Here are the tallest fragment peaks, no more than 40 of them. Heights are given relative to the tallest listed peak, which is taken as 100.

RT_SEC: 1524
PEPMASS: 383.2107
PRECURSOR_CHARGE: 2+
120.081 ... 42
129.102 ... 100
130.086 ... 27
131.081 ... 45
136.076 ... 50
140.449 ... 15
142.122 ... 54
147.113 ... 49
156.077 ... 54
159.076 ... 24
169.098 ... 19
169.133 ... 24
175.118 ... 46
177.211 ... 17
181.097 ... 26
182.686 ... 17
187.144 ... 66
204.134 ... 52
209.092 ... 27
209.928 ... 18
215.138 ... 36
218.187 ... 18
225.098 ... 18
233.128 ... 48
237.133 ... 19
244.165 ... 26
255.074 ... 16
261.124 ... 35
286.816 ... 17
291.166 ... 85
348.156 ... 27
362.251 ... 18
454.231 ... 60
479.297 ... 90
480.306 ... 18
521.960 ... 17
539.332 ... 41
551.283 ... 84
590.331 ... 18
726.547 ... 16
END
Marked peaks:
m/z 147.113: y1+ +K
m/z 204.134: y2+ +G
m/z 291.166: y3+ +S
m/z 454.231: y4+ +Y
m/z 551.283: y5+ +P
m/z 215.138: b2+ +IT
m/z 129.102: y1-H2O+
m/z 130.086: y1-NH3+
m/z 187.144: a2+
m/z 348.156: int PYS
m/z 136.076: imm. Y
ID: ITPYSGK 98%
Modifications: none | Formula: C35H56N8O11 | Monoisotopic mass: 764.4069 Da | Precursor error: -0.0 ppm | Share of listed intensity explained: 43% | Backbone bonds with an ion: 5 of 6 | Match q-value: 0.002 | Peptide ends: one end was not made by the enzyme

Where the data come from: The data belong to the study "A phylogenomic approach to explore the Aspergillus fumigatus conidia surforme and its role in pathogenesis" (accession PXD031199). Recorded for this sample: material: conidial surface peptides (trypsin shaving); medium: potato dextrose agar. Digestion of the proteins employed trypsin. Tandem mass spectra were obtained on Q Exactive HF.